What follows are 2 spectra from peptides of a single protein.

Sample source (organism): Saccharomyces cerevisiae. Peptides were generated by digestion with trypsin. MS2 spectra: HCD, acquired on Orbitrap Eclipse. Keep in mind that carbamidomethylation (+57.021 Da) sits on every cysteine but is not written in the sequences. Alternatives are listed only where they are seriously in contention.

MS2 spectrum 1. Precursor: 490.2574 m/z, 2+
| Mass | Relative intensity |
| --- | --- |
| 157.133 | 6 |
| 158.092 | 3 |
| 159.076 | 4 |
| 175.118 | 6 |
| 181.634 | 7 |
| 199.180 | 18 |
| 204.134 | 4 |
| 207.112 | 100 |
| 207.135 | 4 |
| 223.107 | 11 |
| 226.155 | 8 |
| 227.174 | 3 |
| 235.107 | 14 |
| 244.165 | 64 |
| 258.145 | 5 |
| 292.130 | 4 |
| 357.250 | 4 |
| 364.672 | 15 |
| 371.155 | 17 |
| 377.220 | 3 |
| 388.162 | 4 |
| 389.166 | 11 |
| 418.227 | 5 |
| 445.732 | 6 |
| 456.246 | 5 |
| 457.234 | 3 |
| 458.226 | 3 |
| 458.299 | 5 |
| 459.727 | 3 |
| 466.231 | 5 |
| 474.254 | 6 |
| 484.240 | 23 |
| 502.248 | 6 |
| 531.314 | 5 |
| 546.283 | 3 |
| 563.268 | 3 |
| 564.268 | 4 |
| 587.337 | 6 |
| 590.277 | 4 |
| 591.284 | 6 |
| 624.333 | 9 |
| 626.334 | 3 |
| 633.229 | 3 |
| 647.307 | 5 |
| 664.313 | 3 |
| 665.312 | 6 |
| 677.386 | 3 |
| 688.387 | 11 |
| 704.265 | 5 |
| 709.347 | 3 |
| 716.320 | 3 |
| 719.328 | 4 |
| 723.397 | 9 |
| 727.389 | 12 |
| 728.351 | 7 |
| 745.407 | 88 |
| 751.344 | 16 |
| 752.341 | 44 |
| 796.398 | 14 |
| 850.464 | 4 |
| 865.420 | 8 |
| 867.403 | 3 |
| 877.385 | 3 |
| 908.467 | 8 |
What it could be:
  AYGTETIPK | 99%
Annotation: 159.076 -> int(GT), 207.112 -> a2, 226.155 -> y2-H2O, 235.107 -> b2, 244.165 -> y2, 292.130 -> b3, 357.250 -> y3, 389.166 -> int(GTET), 445.732 -> y8-H2O²⁺, 458.299 -> y4, 587.337 -> y5, 688.387 -> y6, 727.389 -> y7-H2O, 745.407 -> y7, 908.467 -> y8

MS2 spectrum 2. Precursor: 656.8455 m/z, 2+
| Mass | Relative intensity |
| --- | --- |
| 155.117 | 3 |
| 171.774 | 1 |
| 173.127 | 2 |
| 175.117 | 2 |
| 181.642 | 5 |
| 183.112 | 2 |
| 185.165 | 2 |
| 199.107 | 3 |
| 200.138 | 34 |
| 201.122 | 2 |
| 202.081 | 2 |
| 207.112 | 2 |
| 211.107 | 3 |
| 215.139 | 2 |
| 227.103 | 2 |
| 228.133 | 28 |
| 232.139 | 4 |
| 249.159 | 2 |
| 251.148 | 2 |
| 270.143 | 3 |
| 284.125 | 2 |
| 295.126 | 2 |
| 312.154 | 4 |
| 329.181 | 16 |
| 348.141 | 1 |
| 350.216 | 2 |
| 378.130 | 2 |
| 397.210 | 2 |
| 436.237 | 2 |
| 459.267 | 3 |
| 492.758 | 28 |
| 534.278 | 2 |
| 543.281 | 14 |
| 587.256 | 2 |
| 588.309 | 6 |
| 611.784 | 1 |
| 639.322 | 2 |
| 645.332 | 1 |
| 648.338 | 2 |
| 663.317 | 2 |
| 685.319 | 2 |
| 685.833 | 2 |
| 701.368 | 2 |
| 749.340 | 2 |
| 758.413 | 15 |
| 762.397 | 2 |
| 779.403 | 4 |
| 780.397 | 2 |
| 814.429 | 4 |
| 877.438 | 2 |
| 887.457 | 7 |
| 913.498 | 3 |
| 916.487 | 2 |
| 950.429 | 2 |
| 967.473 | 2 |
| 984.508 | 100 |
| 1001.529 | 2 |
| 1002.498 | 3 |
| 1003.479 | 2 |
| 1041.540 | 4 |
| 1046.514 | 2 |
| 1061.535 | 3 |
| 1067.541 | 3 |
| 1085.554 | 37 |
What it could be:
  NITPEGLENIGR | 99%
Annotation: 175.117 -> y1, 199.107 -> int(TP), 200.138 -> a2, 211.107 -> b2-NH3, 215.139 -> int(IT), 227.103 -> int(PE), 228.133 -> b2, 232.139 -> y2, 284.125 -> int(PEG), 312.154 -> b3-NH3, 329.181 -> b3, 397.210 -> int(PEGL), 459.267 -> y4, 492.758 -> y9²⁺, 534.278 -> y10-H2O²⁺, 543.281 -> y10²⁺, 588.309 -> y5, 758.413 -> y7, 887.457 -> y8, 967.473 -> y9-NH3, 984.508 -> y9, 1067.541 -> y10-H2O, 1085.554 -> y10

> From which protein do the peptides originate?
Histidine biosynthesis trifunctional protein (HIS4, P00815).

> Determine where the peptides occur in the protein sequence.
AYGTETIPK (552-560), NITPEGLENIGR (755-766).

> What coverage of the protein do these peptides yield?
Sequence coverage: 21/799 residues, 3%.